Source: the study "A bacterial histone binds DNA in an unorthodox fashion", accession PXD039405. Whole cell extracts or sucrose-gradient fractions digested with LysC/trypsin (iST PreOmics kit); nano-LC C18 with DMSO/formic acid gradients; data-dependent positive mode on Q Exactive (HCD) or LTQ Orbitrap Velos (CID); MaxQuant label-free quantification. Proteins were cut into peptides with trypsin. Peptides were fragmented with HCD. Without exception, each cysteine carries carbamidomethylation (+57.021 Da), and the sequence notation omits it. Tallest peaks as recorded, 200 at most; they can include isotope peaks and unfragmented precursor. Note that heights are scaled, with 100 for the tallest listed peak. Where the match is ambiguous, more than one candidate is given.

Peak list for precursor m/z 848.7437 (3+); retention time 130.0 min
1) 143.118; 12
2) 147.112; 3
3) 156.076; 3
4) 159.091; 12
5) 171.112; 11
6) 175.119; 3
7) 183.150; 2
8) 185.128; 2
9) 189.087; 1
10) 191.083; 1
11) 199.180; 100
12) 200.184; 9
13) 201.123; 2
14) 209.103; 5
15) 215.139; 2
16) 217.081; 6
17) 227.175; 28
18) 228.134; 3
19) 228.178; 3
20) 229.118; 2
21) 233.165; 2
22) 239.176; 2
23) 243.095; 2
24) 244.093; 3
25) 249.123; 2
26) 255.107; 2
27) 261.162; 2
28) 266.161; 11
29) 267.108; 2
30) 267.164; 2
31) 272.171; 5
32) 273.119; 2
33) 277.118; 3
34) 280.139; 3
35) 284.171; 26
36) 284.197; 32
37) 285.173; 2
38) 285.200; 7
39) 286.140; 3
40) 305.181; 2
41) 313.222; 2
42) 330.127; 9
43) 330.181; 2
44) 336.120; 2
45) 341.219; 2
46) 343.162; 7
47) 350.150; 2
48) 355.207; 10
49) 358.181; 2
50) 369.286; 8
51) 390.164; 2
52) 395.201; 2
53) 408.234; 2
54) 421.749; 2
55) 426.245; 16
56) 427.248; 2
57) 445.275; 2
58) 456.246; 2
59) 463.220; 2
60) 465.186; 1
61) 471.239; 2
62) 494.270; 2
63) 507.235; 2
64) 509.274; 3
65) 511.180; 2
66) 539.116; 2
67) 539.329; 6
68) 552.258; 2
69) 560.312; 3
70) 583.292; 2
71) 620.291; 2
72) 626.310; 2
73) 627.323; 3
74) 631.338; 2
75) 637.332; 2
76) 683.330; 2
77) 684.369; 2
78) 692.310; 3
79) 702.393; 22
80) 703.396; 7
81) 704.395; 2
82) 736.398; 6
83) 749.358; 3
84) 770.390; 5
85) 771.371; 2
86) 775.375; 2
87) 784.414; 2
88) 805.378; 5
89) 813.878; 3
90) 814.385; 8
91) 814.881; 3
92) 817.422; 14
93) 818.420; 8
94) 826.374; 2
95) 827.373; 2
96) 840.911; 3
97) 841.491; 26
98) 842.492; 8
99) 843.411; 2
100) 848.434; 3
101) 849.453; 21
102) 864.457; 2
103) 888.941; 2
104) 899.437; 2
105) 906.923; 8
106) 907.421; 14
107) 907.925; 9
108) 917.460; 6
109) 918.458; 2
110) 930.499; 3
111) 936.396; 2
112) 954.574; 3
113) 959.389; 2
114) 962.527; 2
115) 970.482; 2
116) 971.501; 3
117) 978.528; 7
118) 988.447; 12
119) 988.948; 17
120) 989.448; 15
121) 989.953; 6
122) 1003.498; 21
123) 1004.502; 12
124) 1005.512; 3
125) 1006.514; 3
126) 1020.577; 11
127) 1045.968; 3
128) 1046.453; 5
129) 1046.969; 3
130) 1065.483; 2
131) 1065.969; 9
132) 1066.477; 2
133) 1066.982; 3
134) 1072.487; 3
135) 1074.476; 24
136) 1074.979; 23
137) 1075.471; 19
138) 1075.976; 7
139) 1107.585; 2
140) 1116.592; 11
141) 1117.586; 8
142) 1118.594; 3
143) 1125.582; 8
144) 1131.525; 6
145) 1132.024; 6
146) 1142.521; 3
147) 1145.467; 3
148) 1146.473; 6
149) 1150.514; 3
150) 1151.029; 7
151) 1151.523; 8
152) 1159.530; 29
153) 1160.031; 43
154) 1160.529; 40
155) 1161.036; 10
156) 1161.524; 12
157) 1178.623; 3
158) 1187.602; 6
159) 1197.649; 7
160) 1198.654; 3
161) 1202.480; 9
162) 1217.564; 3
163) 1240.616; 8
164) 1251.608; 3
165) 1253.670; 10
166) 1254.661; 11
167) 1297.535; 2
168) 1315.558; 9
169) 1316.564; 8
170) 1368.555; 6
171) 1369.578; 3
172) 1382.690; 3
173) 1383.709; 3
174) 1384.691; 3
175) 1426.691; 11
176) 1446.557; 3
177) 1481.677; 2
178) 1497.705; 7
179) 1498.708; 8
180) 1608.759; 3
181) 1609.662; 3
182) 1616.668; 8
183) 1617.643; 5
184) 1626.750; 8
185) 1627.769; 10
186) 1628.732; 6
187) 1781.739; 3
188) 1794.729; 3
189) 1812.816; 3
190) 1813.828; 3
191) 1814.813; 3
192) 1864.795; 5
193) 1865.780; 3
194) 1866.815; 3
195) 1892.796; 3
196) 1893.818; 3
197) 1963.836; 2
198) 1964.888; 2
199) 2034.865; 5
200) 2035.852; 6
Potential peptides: {"LIGLGDYWEDEHLWDYIAAHK": "high, 99%"}
Modified residues: none
Calculated monoisotopic mass: 2543.2121 Da
Explained intensity: 60%
Backbone bonds with an ion: 19 of 20
Protein's organism: Bdellovibrio bacteriovorus
Order not shown by the fragments: none
Assignments:
- 143.12: internal IG-CO
- 147.11: y(1)
- 159.09: immonium W
- 171.11: internal IG
- 185.13: internal IA
- 199.18: a(2)
- 200.18: a(2)+i
- 209.10: internal AH
- 227.18: b(2)
- 228.13: internal GLG
- 228.18: b(2)+i
- 266.16: y(2)-H2O
- 267.11: internal EH
- 267.16: y(2)-H2O+i
- 280.14: internal AAH
- 284.17: y(2)
- 284.20: b(3)
- 285.17: y(2)+i
- 285.20: b(3)+i
- 286.14: internal LGD
- 336.12: internal GDY
- 341.22: internal IGLG
- 343.16: internal GLGD
- 350.15: internal YW
- 355.21: y(3)
- 408.23: y(4)-H2O
- 426.25: y(4)
- 427.25: y(4)+i
- 463.22: internal DYIA
- 511.18: internal EDEH
- 539.33: y(5)
- 552.26: internal HLWD
- 627.32: y(10)²⁺
- 683.33: y(11)-NH3²⁺
- 702.39: y(6)
- 703.40: y(6)+i
- 704.40: y(6)+2i
- 749.36: y(12)²⁺
- 771.37: b(13)²⁺
- 805.38: y(13)-NH3²⁺
- 813.88: y(13)²⁺
- 817.42: y(7)
- 818.42: y(7)+i
- 906.92: y(14)²⁺
- 907.42: y(14)²⁺+i
- 907.93: y(14)²⁺+2i
- 988.45: y(15)²⁺
- 988.95: y(15)²⁺+i
- 989.45: y(15)²⁺+2i
- 989.95: y(15)²⁺+3i
- 1003.50: y(8)
- 1004.50: y(8)+i
- 1005.51: y(8)+2i
- 1006.51: y(8)+3i
- 1045.97: y(16)²⁺
- 1065.48: y(17)-H2O²⁺
- 1065.97: y(17)-NH3²⁺
- 1066.48: y(17)-NH3²⁺+i
- 1066.98: y(17)-NH3²⁺+2i
- 1074.48: y(17)²⁺
- 1074.98: y(17)²⁺+i
- 1116.59: y(9)
- 1117.59: y(9)+i
- 1118.59: y(9)+2i
- 1150.51: y(19)-H2O²⁺
- 1151.03: y(19)-NH3²⁺
- 1151.52: y(19)-NH3²⁺+i
- 1159.53: y(19)²⁺
- 1160.03: y(19)²⁺+i
- 1160.53: y(19)²⁺+2i
- 1161.04: y(19)²⁺+3i
- 1382.69: y(11)
- 1497.71: y(12)
- 1498.71: y(12)+i
- 1608.76: y(13)-H2O
- 1626.75: y(13)
- 1812.82: y(14)
- 1813.83: y(14)+i